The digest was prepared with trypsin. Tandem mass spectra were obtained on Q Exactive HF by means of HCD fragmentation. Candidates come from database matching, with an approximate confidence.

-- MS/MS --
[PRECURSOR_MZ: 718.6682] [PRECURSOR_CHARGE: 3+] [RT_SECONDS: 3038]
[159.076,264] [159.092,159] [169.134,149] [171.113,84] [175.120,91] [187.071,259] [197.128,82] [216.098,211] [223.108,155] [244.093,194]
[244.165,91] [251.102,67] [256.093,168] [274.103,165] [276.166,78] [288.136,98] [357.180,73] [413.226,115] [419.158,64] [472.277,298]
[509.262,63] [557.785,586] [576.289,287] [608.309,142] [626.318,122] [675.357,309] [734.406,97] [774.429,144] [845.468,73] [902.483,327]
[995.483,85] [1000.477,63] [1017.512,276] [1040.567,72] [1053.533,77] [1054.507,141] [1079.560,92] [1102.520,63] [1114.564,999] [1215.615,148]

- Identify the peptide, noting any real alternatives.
  DASYTNTWTPN[Deamidated]GAVVYHTR
Confidence in the match: very high, 99%

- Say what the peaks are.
  175.120 is y1 +R, 276.166 is y2 +T, 413.226 is y3 +H, 576.289 is y4 +Y, 675.357 is y5 +V, 774.429 is y6 +V, 845.468 is y7 +A, 902.483 is y8 +G, 1017.512 is y9 +N[Deamidated], 509.262 is y9++, 1114.564 is y10 +P, 557.785 is y10++, 1215.615 is y11 +T, 608.309 is y11++, 187.071 is b2 +DA, 274.103 is b3 +S, 1000.477 is y9-NH3, 256.093 is b3-H2O, 419.158 is b4-H2O, 159.076 is a2, 171.113 is int. AV, 216.098 is int. TN, 223.108 is int. SY-CO, 244.093 is int. N[Deamidated]GA, 251.102 is int. SY, 288.136 is int. TW, 159.092 is W immonium

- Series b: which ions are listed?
  b2 and b3.